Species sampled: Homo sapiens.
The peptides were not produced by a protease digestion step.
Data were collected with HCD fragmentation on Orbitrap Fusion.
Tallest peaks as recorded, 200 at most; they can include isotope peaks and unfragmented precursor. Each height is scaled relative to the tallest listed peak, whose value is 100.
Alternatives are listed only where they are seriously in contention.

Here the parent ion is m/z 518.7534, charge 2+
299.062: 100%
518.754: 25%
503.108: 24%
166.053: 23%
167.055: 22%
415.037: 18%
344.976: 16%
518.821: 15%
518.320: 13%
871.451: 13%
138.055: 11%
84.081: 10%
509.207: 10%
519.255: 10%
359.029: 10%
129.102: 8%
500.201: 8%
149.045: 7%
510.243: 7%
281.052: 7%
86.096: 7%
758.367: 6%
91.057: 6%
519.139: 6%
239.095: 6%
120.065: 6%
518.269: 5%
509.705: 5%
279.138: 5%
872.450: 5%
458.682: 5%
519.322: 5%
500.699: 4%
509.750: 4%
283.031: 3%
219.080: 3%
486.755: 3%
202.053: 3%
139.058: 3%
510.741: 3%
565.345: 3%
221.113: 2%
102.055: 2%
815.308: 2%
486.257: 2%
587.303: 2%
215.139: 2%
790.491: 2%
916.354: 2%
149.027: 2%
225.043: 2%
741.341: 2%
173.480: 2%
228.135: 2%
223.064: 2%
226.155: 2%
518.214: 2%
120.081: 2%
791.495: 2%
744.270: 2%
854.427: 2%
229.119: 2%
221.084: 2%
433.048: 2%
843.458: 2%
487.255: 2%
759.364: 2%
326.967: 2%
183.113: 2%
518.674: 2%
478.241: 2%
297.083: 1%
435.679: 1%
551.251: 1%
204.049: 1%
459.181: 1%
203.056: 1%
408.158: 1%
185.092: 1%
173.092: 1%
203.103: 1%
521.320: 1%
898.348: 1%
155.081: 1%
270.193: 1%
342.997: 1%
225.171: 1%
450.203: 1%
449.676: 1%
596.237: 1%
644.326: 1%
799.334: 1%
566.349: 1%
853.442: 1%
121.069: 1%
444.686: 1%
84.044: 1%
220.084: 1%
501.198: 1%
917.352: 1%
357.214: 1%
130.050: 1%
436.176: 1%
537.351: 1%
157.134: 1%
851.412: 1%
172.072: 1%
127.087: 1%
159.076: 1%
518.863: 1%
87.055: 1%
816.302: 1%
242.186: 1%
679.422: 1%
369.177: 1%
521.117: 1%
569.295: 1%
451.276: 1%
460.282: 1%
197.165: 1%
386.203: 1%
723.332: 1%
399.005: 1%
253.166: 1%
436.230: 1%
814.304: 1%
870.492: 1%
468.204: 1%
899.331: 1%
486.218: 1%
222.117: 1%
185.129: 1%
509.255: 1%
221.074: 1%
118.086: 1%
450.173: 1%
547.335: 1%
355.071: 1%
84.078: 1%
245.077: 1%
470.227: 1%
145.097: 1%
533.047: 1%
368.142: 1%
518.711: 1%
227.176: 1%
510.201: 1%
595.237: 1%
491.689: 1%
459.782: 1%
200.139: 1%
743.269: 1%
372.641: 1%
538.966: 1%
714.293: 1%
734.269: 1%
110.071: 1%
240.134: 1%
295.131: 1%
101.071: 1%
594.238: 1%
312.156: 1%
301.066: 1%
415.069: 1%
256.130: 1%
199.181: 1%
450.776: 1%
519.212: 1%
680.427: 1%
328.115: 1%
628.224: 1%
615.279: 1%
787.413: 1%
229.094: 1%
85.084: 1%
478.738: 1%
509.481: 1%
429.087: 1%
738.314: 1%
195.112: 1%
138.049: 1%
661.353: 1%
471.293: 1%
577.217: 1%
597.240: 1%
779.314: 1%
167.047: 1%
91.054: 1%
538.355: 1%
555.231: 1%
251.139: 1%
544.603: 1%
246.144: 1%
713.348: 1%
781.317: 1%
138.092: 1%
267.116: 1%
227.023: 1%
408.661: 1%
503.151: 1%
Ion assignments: 84.044: imm. E-H2O, 84.081: imm. K-NH3, 85.084: imm. K-NH3+i, 86.096: imm. L/I, 87.055: imm. N, 102.055: imm. E, 166.053: y1, 215.139: y2-CH4SO, 242.186: b2, 279.138: y2, 357.214: b3, 386.203: y4-CH4SO, 436.230: b8^2, 450.203: y4, 486.257: b4, 486.755: p-CH4SO^2, 487.255: y5-CH4SO, 509.750: p-H2O^2, 510.243: p-NH3^2, 510.741: p-NH3^2+i, 518.754: p^2, 551.251: y5, 569.295: b5-H2O, 587.303: b5, 644.326: b6, 741.341: b7-NH3, 758.367: b7, 759.364: b7+i, 843.458: a8, 853.442: b8-H2O, 854.427: b8-NH3, 871.451: b8, 872.450: b8+i
Top hit: KLDETGNLM(ox) - 99%
Elemental formula: C42H73N11O17S
Taxon: Homo sapiens